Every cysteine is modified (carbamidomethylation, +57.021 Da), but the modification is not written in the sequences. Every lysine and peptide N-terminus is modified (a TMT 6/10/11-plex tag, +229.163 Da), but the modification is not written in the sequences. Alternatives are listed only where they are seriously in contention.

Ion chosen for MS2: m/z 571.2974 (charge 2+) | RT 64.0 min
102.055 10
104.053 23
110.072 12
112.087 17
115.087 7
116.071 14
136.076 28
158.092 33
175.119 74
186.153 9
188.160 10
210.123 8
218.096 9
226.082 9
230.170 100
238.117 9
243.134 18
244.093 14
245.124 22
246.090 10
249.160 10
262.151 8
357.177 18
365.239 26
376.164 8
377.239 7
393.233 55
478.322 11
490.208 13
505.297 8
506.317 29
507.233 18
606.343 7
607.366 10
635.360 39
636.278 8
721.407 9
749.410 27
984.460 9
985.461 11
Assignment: YIENMSR
Estimated confidence: 99%
Modified residues: only the fixed ones
Formula: C46[13C]4H81N12[15N]O15S
Precursor error: +0.2 ppm
Matched intensity: 80%
Bond coverage: 5 of 6
Protein: PHD finger protein 6 (PHF6, Q8IWS0)
Position in protein: 313-319
Organism: Homo sapiens
Neutral mass: 1140.580 Da
Residues whose order the peaks leave open: N4-M5
Assignments:
| m/z | ion |
|---|---|
| 102.055 | imm E |
| 104.053 | imm M |
| 112.087 | imm R-NH3 |
| 136.076 | imm Y |
| 158.092 | y1-NH3 |
| 175.119 | y1 |
| 218.096 | int NM-CO |
| 226.082 | int EN-H2O |
| 230.170 | whole tag |
| 243.134 | int IE |
| 244.093 | int EN |
| 245.124 | y2-NH3 |
| 246.090 | int NM |
| 262.151 | y2 |
| 357.177 | int IEN |
| 365.239 | a1 |
| 376.164 | y3-NH3 |
| 393.233 | b1 |
| 478.322 | a2 |
| 490.208 | y4-NH3 |
| 506.317 | b2 |
| 507.233 | y4 |
| 607.366 | a3 |
| 635.360 | b3 |
| 636.278 | y5 |

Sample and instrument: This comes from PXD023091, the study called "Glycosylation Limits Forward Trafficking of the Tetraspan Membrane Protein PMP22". Origin (species): Homo sapiens. Conditions of this sample: strain: HEK293; material: cell lysate; treatment: anti-myc co-immunoprecipitation (PMP22 bait); extract: anti-myc immunoprecipitate; method: TMT 6-plex, MudPIT LC-MS/MS. enzyme=trypsin. Peptides were fragmented with HCD.